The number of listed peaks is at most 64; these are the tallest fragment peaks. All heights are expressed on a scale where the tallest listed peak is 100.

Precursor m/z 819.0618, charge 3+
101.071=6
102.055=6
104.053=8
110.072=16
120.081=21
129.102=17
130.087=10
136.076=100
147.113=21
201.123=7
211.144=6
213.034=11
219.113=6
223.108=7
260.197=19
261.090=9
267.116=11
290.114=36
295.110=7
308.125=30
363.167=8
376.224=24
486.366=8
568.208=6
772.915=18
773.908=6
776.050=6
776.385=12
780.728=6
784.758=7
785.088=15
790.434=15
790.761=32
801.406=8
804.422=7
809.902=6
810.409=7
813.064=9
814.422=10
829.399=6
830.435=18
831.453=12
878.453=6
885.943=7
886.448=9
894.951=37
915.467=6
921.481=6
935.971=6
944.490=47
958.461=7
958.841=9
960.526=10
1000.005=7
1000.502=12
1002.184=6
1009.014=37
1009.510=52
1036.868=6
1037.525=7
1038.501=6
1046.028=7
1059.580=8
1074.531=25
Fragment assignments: y1 = 147.11, y2 = 260.20, y4 = 486.37, y8 = 960.53, y13(2+) = 772.92, y14(2+) = 830.44, y15(2+) = 894.95, y16(2+) = 944.49, y17(2+) = 1009.01, y18(2+) = 1074.53, b3 = 308.13, b5 = 568.21, y1-H2O = 129.10, y1-NH3 = 130.09, y15-H2O(2+) = 885.94, y15-NH3(2+) = 886.45, y16-NH3(2+) = 935.97, y17-H2O(2+) = 1000.01, y17-NH3(2+) = 1000.50, b3-H2O = 290.11, precursor-H2O(3+) = 813.06, internal ME = 261.09, internal YM-CO = 267.12, internal YM = 295.11, imm Q = 101.07, imm E = 102.06, imm M = 104.05, imm Y = 136.08, y17(2+) 13C = 1009.51
Proposed peptide: GSYMEVEDNRSQVETEDLILK (99%)
Mods: none | Elemental formula: C103H167N27O40S | Monoisotopic mass: 2454.1584 Da | Share of listed intensity explained: 64% | Backbone bonds with an ion: 10 of 20 | Protein match: Aquaporin-4 (Aqp4, P55088) | Precursor neutral mass: 2454.164 Da

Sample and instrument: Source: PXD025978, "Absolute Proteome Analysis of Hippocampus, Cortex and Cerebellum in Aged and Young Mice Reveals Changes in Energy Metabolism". This sample is of Mus musculus origin. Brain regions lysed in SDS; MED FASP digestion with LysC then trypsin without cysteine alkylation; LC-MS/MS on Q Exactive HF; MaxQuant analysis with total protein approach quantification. Conditions of this sample: strain: C57BL/10J; extract: SDS lysate, MED FASP LysC and trypsin digest. Enzyme used for proteolysis: trypsin. Instrument = Q Exactive HF; fragmentation = HCD.